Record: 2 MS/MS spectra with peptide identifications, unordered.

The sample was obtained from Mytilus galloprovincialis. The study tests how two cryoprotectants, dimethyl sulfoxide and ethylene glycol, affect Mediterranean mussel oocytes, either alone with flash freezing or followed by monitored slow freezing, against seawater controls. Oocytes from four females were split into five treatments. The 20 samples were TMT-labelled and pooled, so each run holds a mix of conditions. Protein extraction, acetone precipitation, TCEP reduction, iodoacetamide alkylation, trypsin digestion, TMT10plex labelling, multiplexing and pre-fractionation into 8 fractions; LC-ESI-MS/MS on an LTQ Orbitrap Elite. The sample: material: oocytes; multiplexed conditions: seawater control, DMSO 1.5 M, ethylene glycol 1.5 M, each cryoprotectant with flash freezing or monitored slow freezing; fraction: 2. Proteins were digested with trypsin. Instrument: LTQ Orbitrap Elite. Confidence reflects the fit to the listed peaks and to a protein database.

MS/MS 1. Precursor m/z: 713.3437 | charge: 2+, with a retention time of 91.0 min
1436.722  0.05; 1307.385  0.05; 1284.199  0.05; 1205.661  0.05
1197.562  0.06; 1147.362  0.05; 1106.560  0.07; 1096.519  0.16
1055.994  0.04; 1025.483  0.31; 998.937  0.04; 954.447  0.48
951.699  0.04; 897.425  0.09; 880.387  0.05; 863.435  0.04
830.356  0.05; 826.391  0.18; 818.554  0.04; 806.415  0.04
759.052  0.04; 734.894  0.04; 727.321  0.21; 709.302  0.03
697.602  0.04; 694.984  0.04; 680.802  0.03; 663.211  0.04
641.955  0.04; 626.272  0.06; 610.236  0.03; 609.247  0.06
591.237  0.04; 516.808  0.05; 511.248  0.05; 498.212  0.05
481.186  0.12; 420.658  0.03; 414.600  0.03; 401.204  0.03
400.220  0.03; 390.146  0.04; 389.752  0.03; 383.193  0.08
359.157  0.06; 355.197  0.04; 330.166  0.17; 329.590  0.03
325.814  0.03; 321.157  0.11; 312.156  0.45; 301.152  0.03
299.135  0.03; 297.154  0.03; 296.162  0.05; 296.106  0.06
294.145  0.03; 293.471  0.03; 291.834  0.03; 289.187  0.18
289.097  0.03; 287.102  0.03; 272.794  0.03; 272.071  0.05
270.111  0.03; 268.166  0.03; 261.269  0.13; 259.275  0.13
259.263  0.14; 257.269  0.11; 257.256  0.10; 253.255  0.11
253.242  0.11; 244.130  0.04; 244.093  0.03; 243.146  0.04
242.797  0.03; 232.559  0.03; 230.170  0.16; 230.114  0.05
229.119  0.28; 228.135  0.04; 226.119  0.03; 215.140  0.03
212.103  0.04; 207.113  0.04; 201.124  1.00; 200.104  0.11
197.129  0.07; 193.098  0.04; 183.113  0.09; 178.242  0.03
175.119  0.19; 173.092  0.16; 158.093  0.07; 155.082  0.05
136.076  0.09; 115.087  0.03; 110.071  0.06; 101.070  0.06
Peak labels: [(175.119, "y1 +R"), (498.212, "y3 +C(+57.02)Y"), (626.272, "y4 +Q"), (727.321, "y5 +T"), (826.391, "y6 +V"), (897.425, "y7 +A"), (954.447, "y8 +G"), (1025.483, "y9 +A"), (1096.519, "y10 +A"), (1197.562, "y11 +T"), (229.119, "b2 +DL"), (330.166, "b3 +T"), (401.204, "b4 +A"), (158.093, "y1-NH3"), (321.157, "y2-NH3"), (481.186, "y3-NH3"), (609.247, "y4-NH3"), (709.302, "y5-H2O"), (312.156, "b3-H2O"), (383.193, "b4-H2O"), (511.248, "b6-H2O"), (201.124, "a2"), (155.082, "int. TA-H2O"), (173.092, "int. TA"), (197.129, "int. LT-H2O"), (200.104, "int. AAG"), (212.103, "int. TQ-H2O"), (215.140, "int. LT"), (226.119, "int. TAA-H2O"), (228.135, "int. GAV"), (230.114, "int. TQ"), (244.130, "int. TAA"), (289.097, "int. QC(+57.02)"), (301.152, "int. TAAG"), (390.146, "int. TQC(+57.02)"), (400.220, "int. AVTQ"), (101.070, "imm(Q)"), (136.076, "imm(Y)")]
Best candidate: DLTAAGAVTQC(+57.02)YR (99%)
Calculated mass: 1424.6718 Da
Precursor mass error: +0.7 ppm
From protein: 60S ribosomal protein L18a (MGAL_10B061238, A0A8B6F3Z0)

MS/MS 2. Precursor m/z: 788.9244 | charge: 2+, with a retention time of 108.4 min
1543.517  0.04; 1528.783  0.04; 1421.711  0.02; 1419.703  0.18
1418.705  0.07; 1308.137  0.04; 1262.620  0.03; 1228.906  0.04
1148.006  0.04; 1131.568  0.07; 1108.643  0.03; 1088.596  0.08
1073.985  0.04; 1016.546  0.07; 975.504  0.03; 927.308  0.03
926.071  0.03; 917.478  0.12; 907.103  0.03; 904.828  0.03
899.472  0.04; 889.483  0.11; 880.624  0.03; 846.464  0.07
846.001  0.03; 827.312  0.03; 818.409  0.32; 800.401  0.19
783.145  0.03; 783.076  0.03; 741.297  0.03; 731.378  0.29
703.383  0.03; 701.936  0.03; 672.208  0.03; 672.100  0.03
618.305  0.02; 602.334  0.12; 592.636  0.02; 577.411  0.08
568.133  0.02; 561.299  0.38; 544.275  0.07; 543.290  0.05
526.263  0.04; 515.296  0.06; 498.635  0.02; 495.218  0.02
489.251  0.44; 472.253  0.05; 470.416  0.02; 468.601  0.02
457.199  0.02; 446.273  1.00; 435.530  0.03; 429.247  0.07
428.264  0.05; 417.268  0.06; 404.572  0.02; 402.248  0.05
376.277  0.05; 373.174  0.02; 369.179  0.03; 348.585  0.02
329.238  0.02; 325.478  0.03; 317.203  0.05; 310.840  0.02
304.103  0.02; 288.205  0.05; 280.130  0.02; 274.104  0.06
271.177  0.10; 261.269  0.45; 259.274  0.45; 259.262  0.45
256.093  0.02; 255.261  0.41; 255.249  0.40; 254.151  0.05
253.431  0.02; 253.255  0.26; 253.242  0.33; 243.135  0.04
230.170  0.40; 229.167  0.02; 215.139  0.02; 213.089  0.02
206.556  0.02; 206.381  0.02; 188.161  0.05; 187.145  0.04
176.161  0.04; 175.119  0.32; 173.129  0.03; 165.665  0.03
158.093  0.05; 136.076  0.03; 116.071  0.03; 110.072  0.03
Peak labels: [(175.119, "y1 +R"), (288.205, "y2 +I"), (446.273, "y4 +GT"), (561.299, "y5 +N(+0.98)"), (846.464, "y8 +SVV"), (975.504, "y9 +E"), (1088.596, "y10 +L"), (317.203, "b1 +(+229.16)-S"), (489.251, "b3 +GD"), (602.334, "b4 +L"), (731.378, "b5 +E"), (818.409, "b6 +S"), (917.478, "b7 +V"), (1016.546, "b8 +V"), (1131.568, "b9 +N(+0.98)"), (158.093, "y1-NH3"), (271.177, "y2-NH3"), (428.264, "y4-H2O"), (429.247, "y4-NH3"), (543.290, "y5-H2O"), (544.275, "y5-NH3"), (800.401, "b6-H2O"), (899.472, "b7-H2O"), (703.383, "a5"), (889.483, "a7"), (187.145, "int. TI-CO"), (215.139, "int. TI"), (243.135, "int. LE"), (256.093, "int. N(+0.98)GT-H2O"), (274.104, "int. N(+0.98)GT"), (373.174, "int. VN(+0.98)GT"), (230.170, "tag ion")]
Best candidate: (+229.16)-SGDLESVVN(+0.98)GTIR (99%)
Calculated mass: 1575.8307 Da
Precursor mass error: +2.2 ppm
From protein: Multifunctional fusion protein (MGAL_10B087432, A0A8B6HF71)